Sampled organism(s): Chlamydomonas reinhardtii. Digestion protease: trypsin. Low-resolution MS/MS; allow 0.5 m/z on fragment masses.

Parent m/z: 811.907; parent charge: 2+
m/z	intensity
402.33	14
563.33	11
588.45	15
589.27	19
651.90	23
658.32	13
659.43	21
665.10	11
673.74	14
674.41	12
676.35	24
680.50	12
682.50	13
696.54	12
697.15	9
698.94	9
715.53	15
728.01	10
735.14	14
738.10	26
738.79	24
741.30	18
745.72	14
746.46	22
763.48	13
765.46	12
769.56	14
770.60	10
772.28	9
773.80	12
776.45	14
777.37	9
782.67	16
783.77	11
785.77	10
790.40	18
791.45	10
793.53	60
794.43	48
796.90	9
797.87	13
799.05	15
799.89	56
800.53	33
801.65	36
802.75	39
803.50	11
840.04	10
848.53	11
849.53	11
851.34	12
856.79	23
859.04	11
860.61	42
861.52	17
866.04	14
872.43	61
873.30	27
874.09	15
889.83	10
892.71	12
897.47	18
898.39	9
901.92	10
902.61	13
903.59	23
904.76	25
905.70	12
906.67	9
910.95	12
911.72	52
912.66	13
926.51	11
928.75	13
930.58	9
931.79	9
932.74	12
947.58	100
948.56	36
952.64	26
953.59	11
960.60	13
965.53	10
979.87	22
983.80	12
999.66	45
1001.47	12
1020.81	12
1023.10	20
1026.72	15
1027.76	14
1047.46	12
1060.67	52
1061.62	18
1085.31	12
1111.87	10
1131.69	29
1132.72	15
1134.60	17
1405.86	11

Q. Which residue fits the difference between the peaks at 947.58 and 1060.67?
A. Gap 113.09: leucine or isoleucine (L/I), residue mass 113.08.

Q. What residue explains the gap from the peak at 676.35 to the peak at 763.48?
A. The peaks are 87.13 apart, matching serine (S) with residue mass 87.03.

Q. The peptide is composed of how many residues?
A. Length: 15 residues.

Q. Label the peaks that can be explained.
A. {"402.33": "y4", "563.33": "b5", "588.45": "y5", "658.32": "b6-H2O", "659.43": "y6", "676.35": "b6", "746.46": "y7", "763.48": "b7", "802.75": "precursor-H2O++", "860.61": "y8", "861.52": "y8 isotope", "930.58": "y9-NH3", "947.58": "y9", "948.56": "y9 isotope", "1060.67": "y10", "1061.62": "y10 isotope", "1131.69": "y11", "1132.72": "y11 isotope"}

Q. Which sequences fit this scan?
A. {"FESQALSNSAWALAK": 0.99}

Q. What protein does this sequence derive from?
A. RAP domain-containing protein (CHLRE_19g750497v5, A0A2K3CND6), residues 560 to 574.